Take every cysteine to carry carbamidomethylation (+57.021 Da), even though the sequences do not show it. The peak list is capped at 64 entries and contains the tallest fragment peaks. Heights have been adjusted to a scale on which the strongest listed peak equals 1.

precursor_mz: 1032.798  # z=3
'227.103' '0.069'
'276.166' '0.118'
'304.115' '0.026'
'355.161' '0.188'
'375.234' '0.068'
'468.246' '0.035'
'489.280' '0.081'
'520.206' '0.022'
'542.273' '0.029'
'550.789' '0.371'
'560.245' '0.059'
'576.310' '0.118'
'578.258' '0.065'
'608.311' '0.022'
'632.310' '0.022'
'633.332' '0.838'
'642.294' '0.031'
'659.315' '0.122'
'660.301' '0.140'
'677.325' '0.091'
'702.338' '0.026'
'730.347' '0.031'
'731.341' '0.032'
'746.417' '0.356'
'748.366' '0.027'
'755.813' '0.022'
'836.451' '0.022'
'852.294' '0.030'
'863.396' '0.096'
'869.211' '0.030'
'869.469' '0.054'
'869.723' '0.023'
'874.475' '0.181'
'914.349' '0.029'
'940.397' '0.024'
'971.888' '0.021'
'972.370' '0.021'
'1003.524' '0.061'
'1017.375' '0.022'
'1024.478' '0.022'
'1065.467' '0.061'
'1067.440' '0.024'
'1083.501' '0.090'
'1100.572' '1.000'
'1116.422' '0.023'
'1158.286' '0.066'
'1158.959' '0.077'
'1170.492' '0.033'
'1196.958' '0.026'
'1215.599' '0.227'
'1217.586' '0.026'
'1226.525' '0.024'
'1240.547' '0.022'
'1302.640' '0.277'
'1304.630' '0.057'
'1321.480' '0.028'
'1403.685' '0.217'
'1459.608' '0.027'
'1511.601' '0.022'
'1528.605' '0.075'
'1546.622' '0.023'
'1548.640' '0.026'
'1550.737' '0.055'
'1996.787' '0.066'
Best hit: FASGNTVADGYSSSDSFTSDPEQIGSNVTR
How sure: 0.99
Mods: none | Formula: C129H194N36O53 | Share of listed intensity explained: 85% | Protein's organism: Homo sapiens | Measured neutral mass: 3095.372 Da
Interpreted peaks: [(276.17, "y2"), (375.23, "y3"), (489.28, "y4"), (576.31, "y5"), (633.33, "y6"), (746.42, "y7"), (874.48, "y8"), (1003.52, "y9"), (1100.57, "y10"), (550.79, "y10 2+"), (1215.60, "y11"), (608.31, "y11 2+"), (1302.64, "y12"), (1403.69, "y13"), (702.34, "y13 2+"), (1550.74, "y14"), (578.26, "b6"), (677.33, "b7"), (748.37, "b8"), (863.40, "b9"), (1170.49, "b12"), (1459.61, "b15"), (1546.62, "b16"), (1996.79, "b20"), (542.27, "y10-NH3 2+"), (560.25, "b6-H2O"), (659.32, "b7-H2O"), (660.30, "b7-NH3"), (730.35, "b8-H2O"), (731.34, "b8-NH3"), (1065.47, "b11-H2O"), (1528.61, "b16-H2O"), (227.10, "internal-PE"), (304.12, "internal-TSD"), (355.16, "internal-PEQ"), (468.25, "internal-PEQI")]

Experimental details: Sampled organism(s): Homo sapiens. Conditions of this sample: strain: HEK293T; material: cells. The peptides come from proteins digested with trypsin. Fragmentation type: HCD.